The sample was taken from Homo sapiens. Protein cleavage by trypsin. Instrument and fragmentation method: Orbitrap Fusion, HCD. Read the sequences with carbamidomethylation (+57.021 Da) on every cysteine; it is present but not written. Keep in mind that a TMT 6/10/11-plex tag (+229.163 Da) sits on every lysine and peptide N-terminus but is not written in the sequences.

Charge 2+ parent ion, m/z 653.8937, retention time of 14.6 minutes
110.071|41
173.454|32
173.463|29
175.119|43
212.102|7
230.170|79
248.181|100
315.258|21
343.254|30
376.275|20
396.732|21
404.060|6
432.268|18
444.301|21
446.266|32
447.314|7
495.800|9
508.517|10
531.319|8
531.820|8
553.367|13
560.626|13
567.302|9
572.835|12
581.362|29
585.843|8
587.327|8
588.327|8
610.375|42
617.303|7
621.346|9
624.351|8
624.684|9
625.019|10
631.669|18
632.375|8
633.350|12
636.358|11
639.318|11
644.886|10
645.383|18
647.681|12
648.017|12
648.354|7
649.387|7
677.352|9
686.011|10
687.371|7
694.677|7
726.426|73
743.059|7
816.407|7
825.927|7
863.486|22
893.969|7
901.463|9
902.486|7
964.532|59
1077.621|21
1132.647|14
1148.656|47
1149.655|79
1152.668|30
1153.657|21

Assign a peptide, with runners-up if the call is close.
LTHPNVVAAR
Chance of being right: 99%

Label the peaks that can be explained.
| m/z | ion |
|---|---|
| 110.071 | imm(H) |
| 175.119 | y1 |
| 230.170 | whole tag |
| 315.258 | a1 |
| 343.254 | b1 |
| 396.732 | b5++ |
| 444.301 | b2 |
| 446.266 | b6++ |
| 495.800 | b7++ |
| 531.319 | b8++ |
| 531.820 | b8++ isotope |
| 553.367 | a3 |
| 581.362 | b3 |
| 644.886 | p-H2O++ |
| 645.383 | p-NH3++ |
| 726.426 | y7 |
| 863.486 | y8 |
| 964.532 | y9 |

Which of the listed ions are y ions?
y1, y7, y8 and y9.

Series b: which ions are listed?
b1, b2, b3, b5, b6, b7 and b8.

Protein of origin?
Inhibitor of nuclear factor kappa-B kinase subunit beta (IKBKB, O14920), residues 68 to 77.